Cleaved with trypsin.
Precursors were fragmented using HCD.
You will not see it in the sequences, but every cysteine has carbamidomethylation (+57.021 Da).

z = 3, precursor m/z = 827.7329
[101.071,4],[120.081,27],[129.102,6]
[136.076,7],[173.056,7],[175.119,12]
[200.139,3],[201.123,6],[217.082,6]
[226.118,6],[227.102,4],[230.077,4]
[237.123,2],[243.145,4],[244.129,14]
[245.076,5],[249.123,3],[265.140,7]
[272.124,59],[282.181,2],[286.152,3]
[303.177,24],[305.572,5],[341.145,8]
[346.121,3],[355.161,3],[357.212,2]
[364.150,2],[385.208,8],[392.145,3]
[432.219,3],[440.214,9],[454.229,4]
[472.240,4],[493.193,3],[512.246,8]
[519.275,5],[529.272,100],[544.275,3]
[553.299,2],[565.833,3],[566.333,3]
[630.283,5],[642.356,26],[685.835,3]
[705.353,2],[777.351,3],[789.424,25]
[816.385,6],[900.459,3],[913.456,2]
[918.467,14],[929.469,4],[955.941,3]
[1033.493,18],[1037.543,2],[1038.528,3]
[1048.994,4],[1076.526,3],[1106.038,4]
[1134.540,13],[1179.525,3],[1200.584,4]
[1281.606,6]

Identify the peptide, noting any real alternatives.
1. DGVISVNKDSGQFTDEFLPEQR, probability 0.99

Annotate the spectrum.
{"imm(Q)": 101.07, "imm(F)": 120.08, "b2": 173.06, "y1": 175.12, "int IS": 201.12, "int TD": 217.08, "int PE": 227.10, "int NK": 243.15, "a3": 244.13, "int DE": 245.08, "int FT": 249.12, "y4^2": 265.14, "b3": 272.12, "y2-NH3": 286.15, "y2": 303.18, "int TDE": 346.12, "int PEQ": 355.16, "a4": 357.21, "int FTD": 364.15, "b4": 385.21, "int DEF": 392.15, "y3": 432.22, "b5-H2O": 454.23, "b5": 472.24, "int FTDE": 493.19, "y4-NH3": 512.25, "y4": 529.27, "b6-H2O": 553.30, "y5": 642.36, "y6": 789.42, "y7-H2O": 900.46, "y7": 918.47, "y16^2": 955.94, "y8": 1033.49, "y18^2": 1048.99, "y9": 1134.54, "b12": 1200.58, "y10": 1281.61}

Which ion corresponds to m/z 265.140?
The signal at m/z 265.140 is annotated y4^2: the last 4 residues (PEQR), charge 2+.

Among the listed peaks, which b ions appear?
b2, b3, b4, b5 and b12.